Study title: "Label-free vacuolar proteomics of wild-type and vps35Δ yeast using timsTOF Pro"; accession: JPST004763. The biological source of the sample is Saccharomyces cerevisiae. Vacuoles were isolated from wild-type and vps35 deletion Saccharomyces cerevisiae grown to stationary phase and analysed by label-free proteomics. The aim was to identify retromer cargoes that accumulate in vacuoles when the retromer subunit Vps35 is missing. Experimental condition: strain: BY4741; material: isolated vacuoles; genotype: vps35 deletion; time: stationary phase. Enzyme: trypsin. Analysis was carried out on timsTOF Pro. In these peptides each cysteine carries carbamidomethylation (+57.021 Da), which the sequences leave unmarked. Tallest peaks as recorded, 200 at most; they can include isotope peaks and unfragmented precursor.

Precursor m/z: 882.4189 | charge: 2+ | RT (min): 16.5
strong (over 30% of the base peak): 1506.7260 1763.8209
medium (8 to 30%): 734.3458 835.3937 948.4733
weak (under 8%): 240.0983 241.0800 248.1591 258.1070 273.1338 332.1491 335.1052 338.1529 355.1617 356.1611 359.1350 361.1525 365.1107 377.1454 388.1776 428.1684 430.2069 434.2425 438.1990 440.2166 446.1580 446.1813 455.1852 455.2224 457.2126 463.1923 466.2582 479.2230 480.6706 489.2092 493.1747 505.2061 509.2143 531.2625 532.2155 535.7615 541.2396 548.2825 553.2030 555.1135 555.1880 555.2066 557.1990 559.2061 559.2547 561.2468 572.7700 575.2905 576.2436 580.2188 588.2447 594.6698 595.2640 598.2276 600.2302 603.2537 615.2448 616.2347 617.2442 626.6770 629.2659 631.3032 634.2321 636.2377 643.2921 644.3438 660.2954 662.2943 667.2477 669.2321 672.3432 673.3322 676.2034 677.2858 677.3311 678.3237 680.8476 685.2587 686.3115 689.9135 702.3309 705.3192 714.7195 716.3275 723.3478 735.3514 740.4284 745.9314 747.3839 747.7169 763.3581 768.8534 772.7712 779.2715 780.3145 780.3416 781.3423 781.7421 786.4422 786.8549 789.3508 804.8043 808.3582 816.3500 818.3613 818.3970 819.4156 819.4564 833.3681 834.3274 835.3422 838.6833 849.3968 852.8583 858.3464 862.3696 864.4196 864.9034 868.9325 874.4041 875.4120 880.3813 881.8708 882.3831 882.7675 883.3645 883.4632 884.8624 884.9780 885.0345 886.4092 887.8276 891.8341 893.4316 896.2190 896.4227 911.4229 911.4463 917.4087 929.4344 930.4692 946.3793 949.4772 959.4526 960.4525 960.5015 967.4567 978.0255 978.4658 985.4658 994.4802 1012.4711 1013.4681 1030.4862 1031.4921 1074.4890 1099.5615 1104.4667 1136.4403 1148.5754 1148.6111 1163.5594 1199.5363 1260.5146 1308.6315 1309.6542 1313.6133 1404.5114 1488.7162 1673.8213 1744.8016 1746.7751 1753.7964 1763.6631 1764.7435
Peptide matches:
  EQPTCSLITGENWTK [0.99]
Formula: C75H118N20O27S | Calculated monoisotopic mass: 1762.8196 Da | Intensity explained: 66% | Bonds covered: 11 of 14 | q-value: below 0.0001 | Source protein: Phosphatidyl-N-methylethanolamine N-methyltransferase (OPI3, P05375) | Protein's organism: Saccharomyces cerevisiae | Measured neutral mass: 1762.823 Da | Residues whose order the peaks leave open: E1-Q2, S6-L7, T14-K15
Peak assignments:
b2-H2O	240.0983
b2-NH3	241.0800
y2	248.1591
b2	258.1070
b3	355.1617
int(PTC)	359.1350
int(CSL)	361.1525
y3	434.2425
b4-H2O	438.1990
y4-NH3	531.2625
y4	548.2825
int(PTCSL)	559.2547
a5	588.2447
b5-H2O	598.2276
b5	616.2347
y5-NH3	660.2954
y5	677.3311
b6-H2O	685.2587
y6-H2O	716.3275
y6	734.3458
y6 13C	735.3514
b7	816.3500
y7-NH3	818.3613
y7	835.3937
b8-H2O	911.4229
b8	929.4344
y8-H2O	930.4692
y8	948.4733
y8 13C	949.4772
b9-H2O	1012.4711
b9-H2O 13C	1013.4681
b9	1030.4862
b9 13C	1031.4921
y10	1148.5754
b11-NH3	1199.5363
y11	1308.6315
y13-H2O	1488.7162
y13	1506.7260
precursor	1763.8209